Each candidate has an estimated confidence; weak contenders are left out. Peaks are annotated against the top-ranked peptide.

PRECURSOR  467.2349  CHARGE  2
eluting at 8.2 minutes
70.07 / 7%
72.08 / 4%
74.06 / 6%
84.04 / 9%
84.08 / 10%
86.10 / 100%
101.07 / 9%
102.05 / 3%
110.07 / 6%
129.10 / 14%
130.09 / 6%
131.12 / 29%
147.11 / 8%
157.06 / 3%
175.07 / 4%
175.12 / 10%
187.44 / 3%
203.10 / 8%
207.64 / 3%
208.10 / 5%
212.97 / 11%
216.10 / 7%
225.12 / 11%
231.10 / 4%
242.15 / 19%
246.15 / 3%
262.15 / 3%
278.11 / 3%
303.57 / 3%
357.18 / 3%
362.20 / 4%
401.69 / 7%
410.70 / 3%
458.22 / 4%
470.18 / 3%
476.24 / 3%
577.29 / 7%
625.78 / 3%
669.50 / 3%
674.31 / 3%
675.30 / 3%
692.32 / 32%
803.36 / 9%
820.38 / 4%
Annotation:
86.10,imm L/I
692.32,y6
242.15,b2
129.10,y1-18
225.12,b2-17
84.08,imm K-17
101.07,imm Q
84.04,imm Q-17
803.36,y7-17
147.11,y1
401.69,y7-18^2+
577.29,y5
216.10,int(TN)
74.06,imm T
130.09,y1-17
458.22,b4
820.38,y7
362.20,y3
357.18,b3
674.31,y6-18
476.24,y4
Hits:
- LQDTNSQK (99%)
Formula: C37H64N12O16 | Calculated monoisotopic mass: 932.4563 Da | Protein: A-kinase anchoring protein 9 (AKAP9, A0A3Q1MK49) | Residues the ladder does not order: S6-Q7

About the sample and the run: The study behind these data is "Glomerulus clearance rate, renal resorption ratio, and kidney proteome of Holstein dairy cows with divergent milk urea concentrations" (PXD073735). The origin of the sample is Bos taurus. Sample conditions: strain: German Holstein; material: kidney cortex and medulla; medium: total mixed ration, 15% crude protein. Proteins were proteolysed with trypsin. Acquired on Q Exactive HF.